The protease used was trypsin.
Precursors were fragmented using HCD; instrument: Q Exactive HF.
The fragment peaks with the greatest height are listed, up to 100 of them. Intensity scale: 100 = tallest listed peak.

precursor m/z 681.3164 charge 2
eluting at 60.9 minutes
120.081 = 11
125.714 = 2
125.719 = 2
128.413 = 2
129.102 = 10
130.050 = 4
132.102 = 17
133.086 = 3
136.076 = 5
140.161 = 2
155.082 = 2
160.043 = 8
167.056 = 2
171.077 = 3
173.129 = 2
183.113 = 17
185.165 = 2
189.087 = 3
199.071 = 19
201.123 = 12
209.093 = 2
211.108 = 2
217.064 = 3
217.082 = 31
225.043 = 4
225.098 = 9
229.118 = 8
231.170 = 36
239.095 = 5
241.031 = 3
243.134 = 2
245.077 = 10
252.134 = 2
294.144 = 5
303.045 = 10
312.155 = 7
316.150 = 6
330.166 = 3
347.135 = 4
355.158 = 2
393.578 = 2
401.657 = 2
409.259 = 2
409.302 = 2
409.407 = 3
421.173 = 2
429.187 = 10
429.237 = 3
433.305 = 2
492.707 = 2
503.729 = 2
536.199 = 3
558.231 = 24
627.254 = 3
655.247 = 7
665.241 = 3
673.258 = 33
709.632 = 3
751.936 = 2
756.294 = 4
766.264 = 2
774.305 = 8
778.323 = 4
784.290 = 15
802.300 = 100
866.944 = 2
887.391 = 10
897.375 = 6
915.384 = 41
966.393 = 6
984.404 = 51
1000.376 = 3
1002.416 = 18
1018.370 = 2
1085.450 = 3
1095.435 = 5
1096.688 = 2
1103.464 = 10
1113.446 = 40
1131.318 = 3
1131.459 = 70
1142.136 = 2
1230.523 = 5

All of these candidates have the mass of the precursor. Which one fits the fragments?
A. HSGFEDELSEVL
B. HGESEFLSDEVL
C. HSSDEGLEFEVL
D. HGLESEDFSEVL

A: HSGFEDELSEVL. Matched ions (b and y): 12 for A, 6 for B, 6 for C and 6 for D.

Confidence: 0.99
Labelled peaks: y1 = 132.102 | y2 = 231.170 | b2 = 225.098 | b4 = 429.187 | b5 = 558.231 | b6 = 673.258 | b7 = 802.300 | b7 2+ = 401.657 | b8 = 915.384 | b9 = 1002.416 | b10 = 1131.459 | b11 = 1230.523 | y4-H2O = 429.237 | b6-H2O = 655.247 | b7-H2O = 784.290 | b8-H2O = 897.375 | b9-H2O = 984.404 | b9-H2O 2+ = 492.707 | b10-H2O = 1113.446 | a7 = 774.305 | a8 = 887.391 | a10 = 1103.464 | int(LS-CO) = 173.129 | int(LS-H2O) = 183.113 | int(SE-CO) = 189.087 | int(SE-H2O) = 199.071 | int(LS) = 201.123 | int(EV-H2O) = 211.108 | int(SE) = 217.082 | int(EV) = 229.118 | int(EL) = 243.134 | int(ED) = 245.077 | int(ELS-H2O) = 312.155 | int(SEV) = 316.150 | int(ELS) = 330.166 | int(SGFE) = 421.173 | imm F = 120.081